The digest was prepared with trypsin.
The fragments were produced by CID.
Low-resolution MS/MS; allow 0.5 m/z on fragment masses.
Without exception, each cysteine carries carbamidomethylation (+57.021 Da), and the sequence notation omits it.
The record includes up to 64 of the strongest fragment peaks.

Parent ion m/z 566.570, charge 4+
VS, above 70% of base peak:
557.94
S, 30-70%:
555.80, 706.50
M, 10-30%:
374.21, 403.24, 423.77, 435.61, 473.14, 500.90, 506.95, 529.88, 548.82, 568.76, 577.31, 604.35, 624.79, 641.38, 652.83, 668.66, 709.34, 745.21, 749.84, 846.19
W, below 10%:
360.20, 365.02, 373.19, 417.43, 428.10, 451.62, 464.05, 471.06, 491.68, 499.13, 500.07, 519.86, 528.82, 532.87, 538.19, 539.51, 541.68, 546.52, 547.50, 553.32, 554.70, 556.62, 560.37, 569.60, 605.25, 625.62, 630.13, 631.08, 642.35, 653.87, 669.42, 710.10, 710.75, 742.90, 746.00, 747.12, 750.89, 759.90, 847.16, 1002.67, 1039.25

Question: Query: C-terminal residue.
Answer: K, that is, lysine.

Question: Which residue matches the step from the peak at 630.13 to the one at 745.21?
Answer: The observed gap, 115.08, agrees with the residue mass of aspartate (D), 115.03.

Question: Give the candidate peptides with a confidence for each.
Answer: KKFETLSYLPPLTDEQLLK (confident, 99%)

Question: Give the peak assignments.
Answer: 555.80 = b9^2, 435.61 = b11^3, 709.34 = b12^2, 506.95 = b13^3, 652.83 = b11^2, 668.66 = b17^3, 846.19 = y7, 604.35 = b10^2, 403.24 = b10^3, 423.77 = y7^2, 577.31 = y10^2, 374.21 = b6^2, 745.21 = y6, 749.84 = y13-H2O^2, 847.16 = y7 M+1, 630.13 = y5, 528.82 = y9^2, 759.90 = b13^2

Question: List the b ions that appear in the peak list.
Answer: b6, b9, b10, b11, b12, b13 and b17.

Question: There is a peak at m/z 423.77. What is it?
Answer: For m/z 423.77, the assignment is y7^2: the last 7 residues (TDEQLLK), charge 2+.